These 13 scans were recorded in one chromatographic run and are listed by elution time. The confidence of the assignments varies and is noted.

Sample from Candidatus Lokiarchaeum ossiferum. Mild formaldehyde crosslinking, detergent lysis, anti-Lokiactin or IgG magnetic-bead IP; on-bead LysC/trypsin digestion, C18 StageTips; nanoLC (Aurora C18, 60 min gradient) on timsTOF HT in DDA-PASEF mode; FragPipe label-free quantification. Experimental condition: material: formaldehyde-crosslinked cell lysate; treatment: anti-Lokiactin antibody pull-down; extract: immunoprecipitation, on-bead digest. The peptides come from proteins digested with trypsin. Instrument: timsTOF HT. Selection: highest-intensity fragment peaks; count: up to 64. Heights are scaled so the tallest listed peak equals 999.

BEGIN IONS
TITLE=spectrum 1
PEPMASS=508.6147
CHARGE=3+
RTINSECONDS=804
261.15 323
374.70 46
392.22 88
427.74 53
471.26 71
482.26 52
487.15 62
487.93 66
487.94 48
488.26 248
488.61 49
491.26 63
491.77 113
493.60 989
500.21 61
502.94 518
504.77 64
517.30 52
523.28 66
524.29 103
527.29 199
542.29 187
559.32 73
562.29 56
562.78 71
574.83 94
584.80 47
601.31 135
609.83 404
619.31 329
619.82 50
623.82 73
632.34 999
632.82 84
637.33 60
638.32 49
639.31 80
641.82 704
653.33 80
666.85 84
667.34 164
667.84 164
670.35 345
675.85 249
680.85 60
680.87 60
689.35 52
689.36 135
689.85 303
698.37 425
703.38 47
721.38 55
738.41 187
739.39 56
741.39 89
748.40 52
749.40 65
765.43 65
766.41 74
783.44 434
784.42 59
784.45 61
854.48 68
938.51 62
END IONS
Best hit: unknown

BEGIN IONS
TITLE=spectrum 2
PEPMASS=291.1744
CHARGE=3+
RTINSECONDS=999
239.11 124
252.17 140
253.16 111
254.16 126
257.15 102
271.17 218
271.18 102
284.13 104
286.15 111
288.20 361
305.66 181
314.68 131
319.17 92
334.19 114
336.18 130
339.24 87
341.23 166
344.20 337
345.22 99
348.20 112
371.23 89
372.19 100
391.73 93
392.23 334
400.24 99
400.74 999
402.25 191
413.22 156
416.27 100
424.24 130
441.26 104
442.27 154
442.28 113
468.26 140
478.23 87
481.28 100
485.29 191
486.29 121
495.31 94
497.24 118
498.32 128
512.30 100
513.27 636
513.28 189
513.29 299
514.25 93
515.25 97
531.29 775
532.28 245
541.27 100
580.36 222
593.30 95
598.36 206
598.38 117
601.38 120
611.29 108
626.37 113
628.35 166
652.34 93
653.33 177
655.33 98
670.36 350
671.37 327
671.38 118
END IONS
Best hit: ALRENIR, fair, 80%
Peak assignments: y2-NH3 at 271.18; y2 at 288.20; b3 at 341.23; y5^2 at 344.20; y6-H2O^2 at 391.73; y6-NH3^2 at 392.23; y6^2 at 400.74; y3 at 402.25; y4-H2O at 513.28; y4-NH3 at 514.25; y4 at 531.29; y5-NH3 at 670.36

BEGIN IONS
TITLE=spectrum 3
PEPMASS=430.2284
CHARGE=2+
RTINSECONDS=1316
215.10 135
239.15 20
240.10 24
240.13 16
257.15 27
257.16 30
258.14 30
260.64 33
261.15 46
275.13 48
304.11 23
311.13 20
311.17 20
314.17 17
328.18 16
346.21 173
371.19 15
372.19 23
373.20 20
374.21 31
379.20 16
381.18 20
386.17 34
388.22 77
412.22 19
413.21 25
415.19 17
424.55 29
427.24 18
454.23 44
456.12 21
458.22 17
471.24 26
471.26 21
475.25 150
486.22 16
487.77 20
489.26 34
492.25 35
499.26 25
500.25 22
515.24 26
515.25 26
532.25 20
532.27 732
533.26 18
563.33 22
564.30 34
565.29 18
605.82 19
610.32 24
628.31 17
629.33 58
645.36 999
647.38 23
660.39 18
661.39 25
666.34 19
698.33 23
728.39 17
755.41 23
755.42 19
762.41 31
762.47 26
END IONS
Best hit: no reliable match

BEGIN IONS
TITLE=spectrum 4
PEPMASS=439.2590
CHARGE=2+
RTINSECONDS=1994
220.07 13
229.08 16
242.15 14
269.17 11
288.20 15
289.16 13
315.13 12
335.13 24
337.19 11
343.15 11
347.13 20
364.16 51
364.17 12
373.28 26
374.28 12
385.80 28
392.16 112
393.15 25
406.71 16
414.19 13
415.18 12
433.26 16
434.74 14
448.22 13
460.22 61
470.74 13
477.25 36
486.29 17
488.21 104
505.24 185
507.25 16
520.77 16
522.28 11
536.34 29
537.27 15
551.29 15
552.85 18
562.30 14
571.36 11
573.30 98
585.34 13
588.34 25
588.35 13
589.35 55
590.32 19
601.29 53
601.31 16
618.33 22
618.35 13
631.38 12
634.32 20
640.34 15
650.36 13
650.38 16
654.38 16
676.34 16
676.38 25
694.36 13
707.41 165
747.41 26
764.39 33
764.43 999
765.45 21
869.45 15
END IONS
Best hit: IGGNYLIK, good, 95%
Elemental formula: C41H68N10O11; Precursor error: -3.9 ppm
Peak assignments: internal GNY at 335.13; y3 at 373.28; internal GGNY at 392.16; internal GNYL at 448.22; a5 at 477.25; b5-NH3 at 488.21; b5 at 505.24; y4 at 536.34; b6-NH3 at 601.29; b6 at 618.33; y5 at 650.38; y6 at 707.41; y7-NH3 at 747.41; y7 at 764.43

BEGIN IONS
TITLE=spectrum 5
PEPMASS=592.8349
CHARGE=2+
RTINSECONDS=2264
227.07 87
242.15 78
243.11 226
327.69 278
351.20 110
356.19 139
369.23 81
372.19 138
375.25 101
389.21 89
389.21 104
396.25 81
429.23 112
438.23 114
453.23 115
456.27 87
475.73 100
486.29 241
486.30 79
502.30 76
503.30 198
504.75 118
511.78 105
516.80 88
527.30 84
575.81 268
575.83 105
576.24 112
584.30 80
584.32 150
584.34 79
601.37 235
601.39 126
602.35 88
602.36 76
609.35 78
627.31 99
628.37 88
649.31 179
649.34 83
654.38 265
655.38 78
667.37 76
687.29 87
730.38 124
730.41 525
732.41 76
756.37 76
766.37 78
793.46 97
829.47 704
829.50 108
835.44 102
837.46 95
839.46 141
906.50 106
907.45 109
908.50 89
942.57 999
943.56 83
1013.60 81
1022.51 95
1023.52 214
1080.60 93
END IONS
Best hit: NQLVEVLNQK, good, 95%
Elemental formula: C51H89N15O17; Precursor error: -0.7 ppm
Peak assignments: b2 at 243.11; b3 at 356.19; y3-NH3 at 372.19; y3 at 389.21; b4-NH3 at 438.23; y4 at 502.30; y9-NH3^2 at 527.30; b5 at 584.30; p-NH3^2 at 584.32; y5-NH3 at 584.34; y5 at 601.37; y6 at 730.41; y7 at 829.47; y8 at 942.57

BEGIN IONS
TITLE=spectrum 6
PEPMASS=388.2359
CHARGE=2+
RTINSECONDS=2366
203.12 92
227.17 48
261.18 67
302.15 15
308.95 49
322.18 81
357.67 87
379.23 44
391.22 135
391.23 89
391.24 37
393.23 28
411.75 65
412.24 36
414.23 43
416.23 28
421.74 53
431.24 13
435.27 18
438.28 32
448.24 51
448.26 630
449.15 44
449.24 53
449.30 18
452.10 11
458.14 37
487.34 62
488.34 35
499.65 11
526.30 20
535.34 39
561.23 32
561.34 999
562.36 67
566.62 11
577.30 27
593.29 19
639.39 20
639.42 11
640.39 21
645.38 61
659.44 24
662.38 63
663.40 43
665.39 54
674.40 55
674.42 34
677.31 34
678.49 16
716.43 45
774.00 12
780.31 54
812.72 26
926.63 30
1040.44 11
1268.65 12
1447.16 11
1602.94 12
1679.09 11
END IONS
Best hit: not identified

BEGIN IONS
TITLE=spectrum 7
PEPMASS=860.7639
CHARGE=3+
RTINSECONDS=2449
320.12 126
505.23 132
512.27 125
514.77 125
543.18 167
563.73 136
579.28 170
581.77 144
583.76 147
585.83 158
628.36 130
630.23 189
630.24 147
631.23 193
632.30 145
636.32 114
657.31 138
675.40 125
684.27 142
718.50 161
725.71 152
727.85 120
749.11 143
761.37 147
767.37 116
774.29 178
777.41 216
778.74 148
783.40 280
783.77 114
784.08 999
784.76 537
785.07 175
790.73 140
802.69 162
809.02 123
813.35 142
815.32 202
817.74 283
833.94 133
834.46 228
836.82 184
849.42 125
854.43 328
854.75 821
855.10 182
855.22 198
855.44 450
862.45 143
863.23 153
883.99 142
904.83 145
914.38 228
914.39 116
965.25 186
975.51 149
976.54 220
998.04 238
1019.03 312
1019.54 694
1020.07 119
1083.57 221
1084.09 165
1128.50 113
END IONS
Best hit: unassigned

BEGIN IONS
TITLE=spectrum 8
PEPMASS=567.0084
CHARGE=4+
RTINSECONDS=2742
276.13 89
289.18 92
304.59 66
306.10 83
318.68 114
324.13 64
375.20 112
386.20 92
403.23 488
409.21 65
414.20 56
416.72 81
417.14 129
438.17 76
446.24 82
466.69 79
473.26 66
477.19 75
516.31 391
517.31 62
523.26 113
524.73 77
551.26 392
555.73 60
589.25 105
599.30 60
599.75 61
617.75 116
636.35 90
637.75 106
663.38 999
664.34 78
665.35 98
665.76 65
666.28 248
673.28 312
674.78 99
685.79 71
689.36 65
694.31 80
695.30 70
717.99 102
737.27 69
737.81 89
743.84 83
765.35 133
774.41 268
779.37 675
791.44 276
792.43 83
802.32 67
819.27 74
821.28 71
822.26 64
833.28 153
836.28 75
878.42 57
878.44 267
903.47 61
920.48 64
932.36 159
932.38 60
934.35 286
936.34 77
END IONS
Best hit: not identified

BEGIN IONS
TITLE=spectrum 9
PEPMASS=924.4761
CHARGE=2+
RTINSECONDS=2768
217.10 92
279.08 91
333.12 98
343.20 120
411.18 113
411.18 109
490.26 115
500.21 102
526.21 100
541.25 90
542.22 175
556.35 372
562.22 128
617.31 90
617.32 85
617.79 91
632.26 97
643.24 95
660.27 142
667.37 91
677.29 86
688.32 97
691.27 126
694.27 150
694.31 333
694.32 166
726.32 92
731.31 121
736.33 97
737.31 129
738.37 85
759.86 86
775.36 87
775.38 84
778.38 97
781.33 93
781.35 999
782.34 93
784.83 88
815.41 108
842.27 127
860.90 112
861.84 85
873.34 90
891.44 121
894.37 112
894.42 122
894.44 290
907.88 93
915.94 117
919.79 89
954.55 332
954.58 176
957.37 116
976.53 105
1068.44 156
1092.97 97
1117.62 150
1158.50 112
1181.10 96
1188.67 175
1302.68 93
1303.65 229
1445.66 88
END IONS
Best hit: VENDMAAYGVIEPVNVK, fair, 75%
Peak assignments: y3-NH3 at 343.20; y5 at 556.35; b6-NH3 at 643.24; b6 at 660.27; y6-H2O at 667.37; b7 at 731.31; b8 at 894.37; p-NH3^2 at 915.94; y9 at 954.55; y10 at 1117.62; y11 at 1188.67

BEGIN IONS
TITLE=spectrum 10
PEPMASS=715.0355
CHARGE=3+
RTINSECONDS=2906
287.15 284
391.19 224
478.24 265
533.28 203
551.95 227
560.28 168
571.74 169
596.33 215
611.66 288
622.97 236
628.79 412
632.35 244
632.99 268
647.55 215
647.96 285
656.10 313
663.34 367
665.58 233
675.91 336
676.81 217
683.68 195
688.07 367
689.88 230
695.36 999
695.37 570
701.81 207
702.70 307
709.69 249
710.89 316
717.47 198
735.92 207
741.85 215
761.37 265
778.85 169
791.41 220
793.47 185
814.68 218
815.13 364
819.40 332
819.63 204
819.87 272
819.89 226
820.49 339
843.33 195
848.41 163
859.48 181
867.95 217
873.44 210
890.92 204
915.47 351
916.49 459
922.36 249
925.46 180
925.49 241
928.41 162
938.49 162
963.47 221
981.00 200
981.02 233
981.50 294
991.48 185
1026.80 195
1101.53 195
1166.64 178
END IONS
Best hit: no confident match

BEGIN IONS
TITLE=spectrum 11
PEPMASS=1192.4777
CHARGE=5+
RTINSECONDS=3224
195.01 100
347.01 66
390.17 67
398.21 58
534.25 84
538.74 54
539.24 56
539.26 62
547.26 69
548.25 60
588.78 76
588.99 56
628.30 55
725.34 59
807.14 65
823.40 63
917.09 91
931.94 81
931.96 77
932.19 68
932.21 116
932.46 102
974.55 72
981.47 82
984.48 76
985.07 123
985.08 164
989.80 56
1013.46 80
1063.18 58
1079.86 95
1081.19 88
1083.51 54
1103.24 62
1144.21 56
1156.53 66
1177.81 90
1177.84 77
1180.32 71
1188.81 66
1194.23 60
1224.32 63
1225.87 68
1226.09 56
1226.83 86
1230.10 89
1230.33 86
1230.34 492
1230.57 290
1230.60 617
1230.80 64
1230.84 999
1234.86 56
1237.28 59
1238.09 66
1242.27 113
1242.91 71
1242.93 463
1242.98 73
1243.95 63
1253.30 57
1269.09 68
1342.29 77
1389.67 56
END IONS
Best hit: no peptide assigned

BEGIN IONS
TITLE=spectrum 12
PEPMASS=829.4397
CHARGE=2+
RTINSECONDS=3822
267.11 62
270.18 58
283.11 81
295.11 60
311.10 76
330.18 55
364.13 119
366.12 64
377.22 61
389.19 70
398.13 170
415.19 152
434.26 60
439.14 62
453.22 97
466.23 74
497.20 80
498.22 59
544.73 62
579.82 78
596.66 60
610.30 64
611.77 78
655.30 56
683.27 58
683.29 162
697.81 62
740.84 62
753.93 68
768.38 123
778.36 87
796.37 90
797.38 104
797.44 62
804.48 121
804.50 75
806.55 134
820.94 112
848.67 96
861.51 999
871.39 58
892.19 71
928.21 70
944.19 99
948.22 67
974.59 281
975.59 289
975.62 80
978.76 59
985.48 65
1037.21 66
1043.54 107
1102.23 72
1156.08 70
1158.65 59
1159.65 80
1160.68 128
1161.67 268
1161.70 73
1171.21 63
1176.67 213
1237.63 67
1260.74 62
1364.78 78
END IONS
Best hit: M[+15.9949]YSVWIGGSILSSLK with an M+1 precursor, good, 90%
Elemental formula: C76H121N17O22S
Peak assignments: a2 at 283.11; b2 at 311.10; b3 at 398.13; y4 at 434.26; b4 at 497.20; b5 at 683.29; a6 at 768.38; b6-H2O at 778.36; b6 at 796.37; y8 at 804.48; y9 at 861.51; y10 at 974.59; y10 13C at 975.59; y11 at 1160.68; y11 13C at 1161.67

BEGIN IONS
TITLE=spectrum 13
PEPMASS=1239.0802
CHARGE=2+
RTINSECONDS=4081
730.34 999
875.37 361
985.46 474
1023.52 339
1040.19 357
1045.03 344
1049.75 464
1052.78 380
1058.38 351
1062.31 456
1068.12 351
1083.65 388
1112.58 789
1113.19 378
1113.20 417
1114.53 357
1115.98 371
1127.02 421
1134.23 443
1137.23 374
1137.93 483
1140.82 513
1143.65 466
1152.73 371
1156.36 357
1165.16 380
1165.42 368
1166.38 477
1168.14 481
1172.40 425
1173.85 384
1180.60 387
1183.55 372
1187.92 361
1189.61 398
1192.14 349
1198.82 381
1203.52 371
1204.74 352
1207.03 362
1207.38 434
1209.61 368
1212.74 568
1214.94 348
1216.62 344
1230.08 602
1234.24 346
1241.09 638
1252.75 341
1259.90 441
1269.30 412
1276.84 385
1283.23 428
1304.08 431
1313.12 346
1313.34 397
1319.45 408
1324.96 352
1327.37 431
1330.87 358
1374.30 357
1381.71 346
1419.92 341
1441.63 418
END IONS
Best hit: not identified